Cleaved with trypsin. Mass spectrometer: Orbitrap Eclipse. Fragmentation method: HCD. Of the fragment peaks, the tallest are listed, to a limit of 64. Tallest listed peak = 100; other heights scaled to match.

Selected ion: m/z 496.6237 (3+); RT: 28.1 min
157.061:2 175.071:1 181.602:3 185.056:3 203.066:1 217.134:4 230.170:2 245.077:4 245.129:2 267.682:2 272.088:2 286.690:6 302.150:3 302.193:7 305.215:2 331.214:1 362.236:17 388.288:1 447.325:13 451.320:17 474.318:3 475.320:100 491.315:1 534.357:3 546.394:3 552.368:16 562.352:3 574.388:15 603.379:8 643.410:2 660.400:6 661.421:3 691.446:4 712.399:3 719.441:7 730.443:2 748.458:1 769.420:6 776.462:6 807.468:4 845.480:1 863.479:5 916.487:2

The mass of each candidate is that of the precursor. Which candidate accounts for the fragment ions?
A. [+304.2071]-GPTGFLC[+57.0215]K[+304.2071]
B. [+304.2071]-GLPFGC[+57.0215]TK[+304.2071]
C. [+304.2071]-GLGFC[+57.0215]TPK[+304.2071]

Option B. The b and y ion matches total 2 for A, 9 for B and 3 for C.

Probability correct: 0.99
Fragment ions:
217.134	int. PF-CO
245.129	int. PF
267.682	y2-H2O++
302.150	int. PFG
305.215	cleaved tag
362.236	b1
447.325	a2
451.320	y1
475.320	b2
534.357	y2-H2O
552.368	y2
691.446	a4
712.399	y3
719.441	b4
769.420	y4
776.462	b5
916.487	y5